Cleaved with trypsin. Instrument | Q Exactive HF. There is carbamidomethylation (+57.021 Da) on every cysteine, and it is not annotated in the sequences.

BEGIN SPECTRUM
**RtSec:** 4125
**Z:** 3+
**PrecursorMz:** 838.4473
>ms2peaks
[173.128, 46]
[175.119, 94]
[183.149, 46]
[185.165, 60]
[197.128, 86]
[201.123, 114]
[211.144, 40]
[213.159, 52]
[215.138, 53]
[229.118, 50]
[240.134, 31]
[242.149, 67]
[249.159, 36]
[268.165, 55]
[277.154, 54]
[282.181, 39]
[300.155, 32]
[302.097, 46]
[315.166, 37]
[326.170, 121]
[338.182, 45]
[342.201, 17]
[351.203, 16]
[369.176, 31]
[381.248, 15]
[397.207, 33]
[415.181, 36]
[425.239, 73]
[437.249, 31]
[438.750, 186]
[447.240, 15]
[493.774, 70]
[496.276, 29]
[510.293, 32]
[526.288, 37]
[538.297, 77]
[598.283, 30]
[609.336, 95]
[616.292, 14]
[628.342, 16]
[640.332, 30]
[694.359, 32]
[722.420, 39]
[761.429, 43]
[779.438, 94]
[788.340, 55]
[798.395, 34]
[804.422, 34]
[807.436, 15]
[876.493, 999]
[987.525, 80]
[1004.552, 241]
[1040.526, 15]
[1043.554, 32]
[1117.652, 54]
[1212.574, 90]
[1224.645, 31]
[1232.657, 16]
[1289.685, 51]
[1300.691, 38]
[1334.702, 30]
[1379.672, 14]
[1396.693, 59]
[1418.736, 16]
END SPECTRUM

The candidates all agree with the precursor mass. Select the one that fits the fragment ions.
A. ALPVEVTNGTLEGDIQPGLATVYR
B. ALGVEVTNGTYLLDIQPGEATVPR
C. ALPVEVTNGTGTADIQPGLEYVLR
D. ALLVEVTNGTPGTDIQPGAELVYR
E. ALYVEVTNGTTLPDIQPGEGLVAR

A - ALPVEVTNGTLEGDIQPGLATVYR. Matching b and y ions: 18 for A, 2 for B, 5 for C, 5 for D and 2 for E.

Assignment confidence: 99%
Assignments: int. VT-CO (173.128) | y1 (175.119) | int. LP-CO (183.149) | int. PV (197.128) | int. VT (201.123) | int. LP (211.144) | int. TL (215.138) | int. VE (229.118) | int. IQ (242.149) | int. PGL (268.165) | b3 (282.181) | int. LEG (300.155) | int. EGD (302.097) | int. VTN (315.166) | int. PVE (326.170) | y2 (338.182) | b4 (381.248) | int. LEGD (415.181) | int. PVEV (425.239) | y3 (437.249) | y8²⁺ (438.750) | y9-H2O²⁺ (493.774) | b5 (510.293) | int. PVEVT (526.288) | y4 (538.297) | y5 (609.336) | int. PVEVTN (640.332) | y6 (722.420) | y7-H2O (761.429) | y7 (779.438) | y8 (876.493) | y9-NH3 (987.525) | y9 (1004.552) | b12 (1224.645) | y11 (1232.657) | y12 (1289.685) | b14-NH3 (1379.672) | b14 (1396.693) | y13 (1418.736)